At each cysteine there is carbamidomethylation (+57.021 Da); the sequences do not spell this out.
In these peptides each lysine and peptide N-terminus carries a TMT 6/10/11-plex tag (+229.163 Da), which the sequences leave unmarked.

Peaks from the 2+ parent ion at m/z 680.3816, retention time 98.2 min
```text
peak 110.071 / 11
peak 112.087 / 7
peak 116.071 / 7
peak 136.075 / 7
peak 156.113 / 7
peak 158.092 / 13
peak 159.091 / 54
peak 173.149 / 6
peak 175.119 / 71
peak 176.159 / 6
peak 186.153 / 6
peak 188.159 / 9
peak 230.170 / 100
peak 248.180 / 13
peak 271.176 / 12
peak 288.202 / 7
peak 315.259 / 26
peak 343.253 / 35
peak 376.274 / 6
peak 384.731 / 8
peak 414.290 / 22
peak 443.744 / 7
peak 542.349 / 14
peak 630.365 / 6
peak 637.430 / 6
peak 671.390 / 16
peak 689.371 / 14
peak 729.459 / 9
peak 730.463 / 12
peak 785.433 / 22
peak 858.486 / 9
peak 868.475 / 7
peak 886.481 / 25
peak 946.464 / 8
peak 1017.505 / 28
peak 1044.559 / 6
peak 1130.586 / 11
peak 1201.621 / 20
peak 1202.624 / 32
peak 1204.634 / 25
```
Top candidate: LAQENTWLR
Posterior probability: 0.99
Also possible: n/a
PTMs: only the fixed ones | Formula: C58[13C]4H99N16[15N]O17 | Monoisotopic mass: 1358.7509 Da | Backbone bonds with an ion: 8 of 8 | Protein: Kinesin light chain 3 (Klc3, Q91W40) | Protein's organism: Mus musculus | Neutral mass: 1358.749 Da
Peak labels:
y1 +R: 175.119
y2 +L: 288.202
y5 +NTW: 689.371
y7 +QE: 946.464
y8 +A: 1017.505
b1 +L: 343.253
b2 +A: 414.290
b3 +Q: 542.349
b4 +E: 671.390
b5 +N: 785.433
b6 +T: 886.481
y1-NH3: 158.092
y2-NH3: 271.176
b6-H2O: 868.475
a1: 315.259
a6: 858.486
imm(R-NH3): 112.087
imm(W): 159.091
whole tag: 230.170

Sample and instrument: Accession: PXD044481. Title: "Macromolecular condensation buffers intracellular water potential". The specimen is from Mus musculus. Experimental condition: material: primary lung fibroblasts; tmt channels: control, hypoosmotic, hyperosmotic, low temperature, high temperature (duplicates) mixed in one run. Protein digestion was performed with trypsin. Note that the data were acquired on Q Exactive with HCD fragmentation.